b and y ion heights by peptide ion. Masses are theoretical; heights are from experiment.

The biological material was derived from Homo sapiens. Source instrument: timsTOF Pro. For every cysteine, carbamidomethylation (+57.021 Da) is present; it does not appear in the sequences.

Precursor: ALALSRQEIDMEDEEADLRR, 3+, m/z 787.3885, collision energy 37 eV
559.331; 68.8 y4
630.368; 71.4 y5
632.285; 57.1 y10^2
689.799; 100.0 y11^2
746.341; 91.9 y12^2
869.484; 56.2 b8
1097.595; 60.7 b10

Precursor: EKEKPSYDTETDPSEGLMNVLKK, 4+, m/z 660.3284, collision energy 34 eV
275.208; 43.1 y2
387.187; 76.5 b3
388.292; 41.2 y3
451.778; 64.1 y8^2
487.360; 56.2 y4
516.299; 100.0 y9^2
539.756; 57.5 b9^2
601.403; 44.4 y5
604.278; 47.7 b10^2
608.342; 67.3 y11^2
654.801; 45.1 b11^2
665.855; 85.0 y12^2
699.367; 41.2 b6
712.315; 57.5 b12^2
732.444; 6.5 y6
831.424; 57.5 y15^2
845.528; 29.4 y7
902.549; 30.1 y8
1031.592; 56.2 y9
1118.624; 50.3 y10
1215.677; 28.8 y11
1308.595; 20.9 b11

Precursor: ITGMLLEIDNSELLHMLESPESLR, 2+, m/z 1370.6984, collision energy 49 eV
375.235; 61.6 y3
601.330; 65.7 y5
688.362; 100.0 y6
817.405; 49.5 y7
986.523; 61.6 b9
1061.530; 64.6 y9
1198.589; 78.8 y10
1542.808; 19.2 b14

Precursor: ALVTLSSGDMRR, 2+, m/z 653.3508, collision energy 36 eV
385.245; 29.5 b4
462.261; 75.2 y3
498.329; 59.0 b5
721.341; 100.0 y6
808.373; 40.9 y7
921.457; 74.3 y8
1022.505; 47.6 y9

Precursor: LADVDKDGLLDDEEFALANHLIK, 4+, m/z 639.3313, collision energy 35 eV
260.197; 20.8 y2
300.155; 58.0 b3
321.676; 20.6 b6^2
373.281; 21.2 y3
399.224; 32.5 b4
404.756; 18.7 y7^2
440.274; 20.6 y8^2
510.340; 17.5 y4
513.808; 36.6 y9^2
514.251; 29.0 b5
578.330; 22.6 y10^2
624.383; 42.8 y5
635.812; 26.5 b12^2
642.346; 19.5 b6
695.420; 100.0 y6
700.333; 20.0 b13^2
700.364; 23.0 y12^2
757.373; 23.0 b7
757.878; 15.6 y13^2
808.504; 54.5 y7
814.394; 47.5 b8
814.420; 19.3 y14^2
879.541; 72.7 y8
899.473; 36.8 y16^2
927.478; 42.6 b9
956.986; 17.9 y17^2
1021.034; 12.3 y18^2
1026.609; 42.0 y9
1040.562; 9.5 b10
1155.589; 10.3 b11
1155.652; 10.9 y10
1270.616; 1.9 b12
1284.695; 15.2 y11
1399.659; 9.7 b13
1399.722; 8.9 y12
1627.833; 4.7 y14

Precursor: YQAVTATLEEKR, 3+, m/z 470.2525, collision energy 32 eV
432.257; 93.7 y3
561.299; 70.7 y4
563.282; 35.7 b5
674.383; 100.0 y5
775.431; 36.5 y6
846.468; 58.7 y7
947.516; 42.8 y8

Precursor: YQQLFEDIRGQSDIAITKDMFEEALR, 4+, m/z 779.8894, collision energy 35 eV
292.129; 100.0 b2
420.188; 51.1 b3
488.283; 42.2 y4
533.272; 29.6 b4
617.325; 16.3 y5
620.306; 83.0 y10^2
768.908; 80.8 y13^2
895.434; 41.5 y7
1010.461; 34.8 y8
1239.604; 40.7 y10

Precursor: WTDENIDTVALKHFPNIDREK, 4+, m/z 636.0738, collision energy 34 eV
509.769; 90.2 y8^2
642.346; 66.9 y10^2
646.247; 61.6 b5
698.888; 81.2 y11^2
783.941; 98.2 y13^2
871.463; 100.0 y7
891.979; 64.3 y15^2
1018.532; 22.3 y8

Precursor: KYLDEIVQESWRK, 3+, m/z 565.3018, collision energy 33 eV
405.250; 90.8 b3
520.277; 100.0 b4
576.325; 46.7 y4
603.306; 56.7 b10^2
649.319; 22.5 b5
705.368; 80.0 y5
762.403; 80.0 b6
833.426; 40.0 y6
861.472; 60.0 b7
932.495; 55.0 y7

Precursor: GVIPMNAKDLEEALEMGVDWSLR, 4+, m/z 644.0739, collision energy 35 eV
375.235; 55.2 y3
561.314; 89.5 y4
676.341; 100.0 y5
741.387; 45.7 b14^2
775.410; 63.8 y6
832.431; 59.0 y7
963.472; 64.7 y8
1092.514; 80.0 y9
1205.598; 19.0 y10

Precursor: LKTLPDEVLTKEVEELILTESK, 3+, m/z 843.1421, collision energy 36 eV
242.186; 100.0 b2
343.234; 80.8 b3
456.318; 56.3 b4
464.235; 47.7 y4
577.319; 6.0 y5
619.871; 57.6 b11^2
668.398; 48.3 b6
684.393; 64.3 b12^2
690.403; 94.7 y6
709.393; 75.5 y12^2
733.927; 46.4 b13^2
797.440; 7.3 b7
798.448; 35.8 b14^2
803.487; 43.0 y7
816.459; 30.5 y14^2
862.969; 53.0 b15^2
896.509; 36.4 b8
919.511; 39.7 b16^2
930.514; 39.1 y16^2
932.530; 53.7 y8
976.054; 72.9 b17^2
1009.593; 65.6 b9
1032.596; 48.3 b18^2
1036.554; 64.3 y18^2
1061.573; 53.7 y9
1093.096; 56.3 y19^2
1110.641; 44.4 b10
1143.620; 59.6 y20^2
1160.641; 31.8 y10
1207.667; 54.3 y21^2
1289.683; 39.7 y11
1417.778; 46.4 y12

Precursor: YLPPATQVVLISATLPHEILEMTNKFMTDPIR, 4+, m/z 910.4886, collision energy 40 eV
277.155; 87.8 b2
288.203; 12.2 y2
385.256; 100.0 y3
500.283; 64.5 y4
542.297; 53.3 b5
601.330; 74.5 y5
879.439; 20.0 y7
1022.578; 64.5 b19^2
1036.519; 66.7 y17^2
1082.625; 58.9 b10
1143.641; 64.5 b21^2
1222.619; 66.7 y21^2
1222.625; 41.1 y10

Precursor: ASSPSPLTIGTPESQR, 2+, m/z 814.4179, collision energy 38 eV
343.161; 100.0 b4
390.210; 100.0 y3
430.193; 87.9 b5
616.305; 56.5 y5
640.330; 77.8 b7
717.353; 68.7 y6
741.378; 10.1 b8
774.374; 79.8 y7
854.462; 24.2 b9
887.458; 93.9 y8
911.483; 9.1 b10
988.506; 25.2 y9
1012.531; 56.5 b11
1101.590; 75.8 y10
1109.584; 61.6 b12
1198.643; 91.9 y11
1285.675; 13.1 y12

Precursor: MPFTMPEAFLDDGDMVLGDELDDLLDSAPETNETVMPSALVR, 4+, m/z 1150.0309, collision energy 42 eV
642.393; 73.1 y6
772.393; 56.3 y14^2
773.434; 61.3 y7
851.427; 100.0 y16^2
872.502; 52.9 y8
908.941; 61.3 y17^2
973.550; 7.6 y9
1052.458; 66.4 b9
1102.593; 23.5 y10
1165.542; 62.2 b10